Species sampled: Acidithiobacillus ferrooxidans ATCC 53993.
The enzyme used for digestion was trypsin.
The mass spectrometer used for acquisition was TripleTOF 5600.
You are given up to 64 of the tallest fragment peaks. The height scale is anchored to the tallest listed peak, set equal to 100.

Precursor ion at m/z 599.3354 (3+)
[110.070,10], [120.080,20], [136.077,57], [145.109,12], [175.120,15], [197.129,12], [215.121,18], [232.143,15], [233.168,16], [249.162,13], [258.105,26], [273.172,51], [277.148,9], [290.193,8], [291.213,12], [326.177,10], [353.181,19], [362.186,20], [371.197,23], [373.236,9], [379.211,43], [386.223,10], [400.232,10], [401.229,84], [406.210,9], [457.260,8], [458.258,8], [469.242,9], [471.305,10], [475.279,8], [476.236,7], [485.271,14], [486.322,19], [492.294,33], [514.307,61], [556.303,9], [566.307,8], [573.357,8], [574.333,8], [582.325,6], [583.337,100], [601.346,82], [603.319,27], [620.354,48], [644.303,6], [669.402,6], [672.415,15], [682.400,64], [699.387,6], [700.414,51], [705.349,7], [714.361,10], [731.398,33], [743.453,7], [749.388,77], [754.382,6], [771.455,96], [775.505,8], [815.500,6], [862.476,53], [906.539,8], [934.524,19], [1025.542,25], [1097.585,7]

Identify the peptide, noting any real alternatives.
- [+144.1021]-QQISVAYLEQLFGR: 99%

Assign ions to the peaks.
mz,ion
120.080,imm(F)
136.077,imm(Y)
145.109,tag ion
175.120,y1
232.143,y2
273.172,b1
353.181,int LEQ-H2O
362.186,y3-NH3
371.197,int LEQ
373.236,a2
379.211,y3
401.229,b2
486.322,a3
492.294,y4
514.307,b3
583.337,b4-H2O
601.346,b4
603.319,y5-NH3
620.354,y5
672.415,a5
682.400,b5-H2O
700.414,b5
743.453,a6
749.388,y6
771.455,b6
862.476,y7
934.524,b7
1025.542,y8

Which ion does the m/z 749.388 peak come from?
The ion y6 accounts for m/z 749.388: the last 6 residues (EQLFGR), charge 1+.

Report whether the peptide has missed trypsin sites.
Zero missed sites.